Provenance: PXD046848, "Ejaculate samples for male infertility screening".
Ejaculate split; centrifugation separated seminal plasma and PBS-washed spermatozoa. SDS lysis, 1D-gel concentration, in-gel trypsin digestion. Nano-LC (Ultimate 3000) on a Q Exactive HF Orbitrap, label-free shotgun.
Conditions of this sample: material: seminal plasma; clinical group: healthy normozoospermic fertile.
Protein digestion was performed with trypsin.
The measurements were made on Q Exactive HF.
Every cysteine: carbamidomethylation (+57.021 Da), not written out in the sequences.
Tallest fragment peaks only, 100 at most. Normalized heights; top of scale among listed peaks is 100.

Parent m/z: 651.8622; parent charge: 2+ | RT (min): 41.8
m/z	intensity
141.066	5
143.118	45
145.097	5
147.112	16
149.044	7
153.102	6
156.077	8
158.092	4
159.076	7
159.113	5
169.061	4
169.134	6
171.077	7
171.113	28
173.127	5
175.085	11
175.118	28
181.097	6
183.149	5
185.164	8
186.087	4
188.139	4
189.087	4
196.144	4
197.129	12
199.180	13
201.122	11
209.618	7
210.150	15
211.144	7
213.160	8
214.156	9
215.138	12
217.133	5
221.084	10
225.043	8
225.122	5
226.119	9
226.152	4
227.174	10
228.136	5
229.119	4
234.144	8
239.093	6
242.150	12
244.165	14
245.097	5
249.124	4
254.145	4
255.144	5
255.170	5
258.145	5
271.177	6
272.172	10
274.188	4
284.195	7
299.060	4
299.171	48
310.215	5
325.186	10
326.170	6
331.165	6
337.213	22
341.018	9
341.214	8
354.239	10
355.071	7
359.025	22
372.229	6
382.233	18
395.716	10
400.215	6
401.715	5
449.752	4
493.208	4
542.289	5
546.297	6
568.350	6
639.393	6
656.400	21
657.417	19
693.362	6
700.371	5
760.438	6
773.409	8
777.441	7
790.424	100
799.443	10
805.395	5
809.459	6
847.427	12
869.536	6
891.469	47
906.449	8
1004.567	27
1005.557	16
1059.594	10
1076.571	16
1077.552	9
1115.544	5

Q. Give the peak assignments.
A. 175.118 (y1+), 274.188 (y2+), 546.297 (y5+), 693.362 (y6+), 790.424 (y7+), 395.716 (y7++), 891.469 (y8+), 1004.567 (y9+), 171.113 (b2+), 299.171 (b3+), 158.092 (y1-NH3+), 773.409 (y7-NH3+), 153.102 (b2-H2O+), 143.118 (a2+), 271.177 (a3+)

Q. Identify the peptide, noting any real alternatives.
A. GLQITPFGQSVR
Match confidence: confident, 99%

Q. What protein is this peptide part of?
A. Mucin-6 (MUC6, Q6W4X9), residues 129 to 140.

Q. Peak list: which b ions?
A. b2 and b3.

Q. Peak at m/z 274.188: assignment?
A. The annotation at m/z 274.188 is y2+, which stands for the last 2 residues (VR), charge 1+.